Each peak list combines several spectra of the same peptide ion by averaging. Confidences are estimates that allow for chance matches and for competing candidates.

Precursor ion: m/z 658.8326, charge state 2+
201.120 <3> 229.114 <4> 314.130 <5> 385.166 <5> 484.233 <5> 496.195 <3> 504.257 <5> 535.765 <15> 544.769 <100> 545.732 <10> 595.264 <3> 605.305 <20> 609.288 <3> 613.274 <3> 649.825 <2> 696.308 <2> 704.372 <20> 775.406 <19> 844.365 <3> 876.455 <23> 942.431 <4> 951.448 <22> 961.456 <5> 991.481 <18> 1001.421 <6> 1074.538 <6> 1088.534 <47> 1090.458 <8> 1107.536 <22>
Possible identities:
- VEPDTAVTEEVK (high, 99%)
Modifications: none
Theoretical neutral mass: 1315.6507 Da
Matched intensity: 77%
Identified fragments: y10++ at 544.769, y10 at 1088.534, y8 at 876.455, y6 at 704.372, y5 at 605.305, y7 at 775.406, y9 at 991.481, y10-H2O++ at 535.765, internal-PDTA at 385.166, internal-PDTAV at 484.233, internal-PDT at 314.130, y4 at 504.257, b9 at 942.431, b2 at 229.114, y11++ at 609.288, a2 at 201.120, b6-H2O at 595.264, b6 at 613.274

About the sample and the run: The sample derives from Zea mays. The method of fragmentation was CID.